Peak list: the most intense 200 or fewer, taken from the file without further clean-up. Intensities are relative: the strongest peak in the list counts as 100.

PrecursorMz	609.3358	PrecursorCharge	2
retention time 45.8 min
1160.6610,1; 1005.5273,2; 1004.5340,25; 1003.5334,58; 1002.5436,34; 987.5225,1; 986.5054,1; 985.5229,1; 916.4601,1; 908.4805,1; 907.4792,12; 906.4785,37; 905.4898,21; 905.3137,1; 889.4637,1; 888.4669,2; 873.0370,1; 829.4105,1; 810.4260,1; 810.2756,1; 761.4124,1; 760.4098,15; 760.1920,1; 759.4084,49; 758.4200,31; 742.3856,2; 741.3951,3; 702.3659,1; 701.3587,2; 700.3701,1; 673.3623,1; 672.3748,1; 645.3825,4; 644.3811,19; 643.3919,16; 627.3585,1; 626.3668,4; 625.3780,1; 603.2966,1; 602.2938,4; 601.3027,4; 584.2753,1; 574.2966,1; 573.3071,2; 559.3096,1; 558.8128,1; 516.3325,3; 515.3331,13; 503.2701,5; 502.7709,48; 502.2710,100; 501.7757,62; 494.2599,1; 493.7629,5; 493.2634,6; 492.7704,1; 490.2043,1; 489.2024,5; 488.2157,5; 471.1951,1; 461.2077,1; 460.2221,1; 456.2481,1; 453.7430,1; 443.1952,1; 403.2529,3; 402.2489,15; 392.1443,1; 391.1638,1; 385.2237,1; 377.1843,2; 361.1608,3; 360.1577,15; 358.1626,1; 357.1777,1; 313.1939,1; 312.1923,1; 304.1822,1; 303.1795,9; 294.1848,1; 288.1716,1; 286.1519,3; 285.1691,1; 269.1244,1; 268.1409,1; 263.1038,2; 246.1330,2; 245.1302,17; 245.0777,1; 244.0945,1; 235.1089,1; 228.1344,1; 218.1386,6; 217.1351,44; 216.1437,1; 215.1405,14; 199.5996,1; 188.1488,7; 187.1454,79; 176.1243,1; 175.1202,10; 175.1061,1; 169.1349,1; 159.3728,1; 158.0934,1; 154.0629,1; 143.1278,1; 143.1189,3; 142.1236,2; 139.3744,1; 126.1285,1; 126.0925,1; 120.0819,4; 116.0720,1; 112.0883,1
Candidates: {"TLPFDQ[Deamidated]LVQR": "very strong, 99%"}
Modified residues: deamidation on Q6 | Chemical formula: C55H88N14O17 | Theoretical neutral mass: 1216.6452 Da | Precursor error: +9.7 ppm | Matched intensity: 76% | Bond coverage: 9 of 9 | Source protein: tRNA wybutosine-synthesizing protein 5 (TYW5, A2RUC4) | Organism: Homo sapiens
Assigned peaks:
imm R-NH3 112.0883
imm F 120.0819
y1-NH3 158.0934
y1 175.1202
y1 isotope 176.1243
a2 187.1454
a2 isotope 188.1488
b2 215.1405
b2 isotope 216.1437
internal PF-CO 217.1351
internal PF-CO isotope 218.1386
internal FD-CO 235.1089
internal DQ[Deamidated] 245.0777
internal PF 245.1302
internal PF isotope 246.1330
internal FD 263.1038
y2-H2O 285.1691
y2-NH3 286.1519
b3-H2O 294.1848
y2 303.1795
y2 isotope 304.1822
b3 312.1923
internal DQ[Deamidated]L 358.1626
internal PFD 360.1577
internal PFD isotope 361.1608
y3-NH3 385.2237
y3 402.2489
y3 isotope 403.2529
y7 2+ 453.7430
internal PFDQ[Deamidated] 489.2024
internal PFDQ[Deamidated] isotope 490.2043
y8-H2O 2+ 493.2634
y8-H2O 2+ isotope 493.7629
y8-H2O 2+ 2nd isotope 494.2599
y8 2+ 502.2710
y8 2+ isotope 502.7709
y8 2+ 2nd isotope 503.2701
y4 515.3331
y4 isotope 516.3325
y9 2+ 558.8128
y9 2+ isotope 559.3096
b5 574.2966
y5-NH3 627.3585
y5 644.3811
y5 isotope 645.3825
internal PFDQ[Deamidated]LV 701.3587
internal PFDQ[Deamidated]LV isotope 702.3659
y6-H2O 741.3951
y6-NH3 742.3856
y6 759.4084
y6 isotope 760.4098
y6 2nd isotope 761.4124
y7-H2O 888.4669
y7-H2O isotope 889.4637
y7 906.4785
y7 isotope 907.4792
y7 2nd isotope 908.4805
y8-H2O 985.5229
y8-NH3 986.5054
y8 1003.5334
y8 isotope 1004.5340

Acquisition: The material is from Homo sapiens. Peptides were produced with trypsin as the protease. Acquired with HCD fragmentation.